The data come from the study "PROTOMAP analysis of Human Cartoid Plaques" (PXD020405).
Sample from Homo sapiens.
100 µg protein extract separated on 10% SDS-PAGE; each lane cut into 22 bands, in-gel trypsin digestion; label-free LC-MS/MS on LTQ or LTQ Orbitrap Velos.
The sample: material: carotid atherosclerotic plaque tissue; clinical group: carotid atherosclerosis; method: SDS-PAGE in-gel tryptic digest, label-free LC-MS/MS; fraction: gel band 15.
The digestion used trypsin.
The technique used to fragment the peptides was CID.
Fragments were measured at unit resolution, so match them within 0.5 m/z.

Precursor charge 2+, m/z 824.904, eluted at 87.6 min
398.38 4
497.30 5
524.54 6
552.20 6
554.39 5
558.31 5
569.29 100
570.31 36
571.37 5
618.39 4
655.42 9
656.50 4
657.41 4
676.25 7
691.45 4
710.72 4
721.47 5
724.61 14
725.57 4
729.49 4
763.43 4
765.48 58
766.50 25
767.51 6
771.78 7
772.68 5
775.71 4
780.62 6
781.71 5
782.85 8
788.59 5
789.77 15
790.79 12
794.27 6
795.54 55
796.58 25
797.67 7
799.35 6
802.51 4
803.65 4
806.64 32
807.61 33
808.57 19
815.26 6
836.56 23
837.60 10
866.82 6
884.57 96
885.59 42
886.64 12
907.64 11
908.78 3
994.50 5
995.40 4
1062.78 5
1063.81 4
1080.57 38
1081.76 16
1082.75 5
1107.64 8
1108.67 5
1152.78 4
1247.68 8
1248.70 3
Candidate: unidentified
Measured neutral mass: 1647.793 Da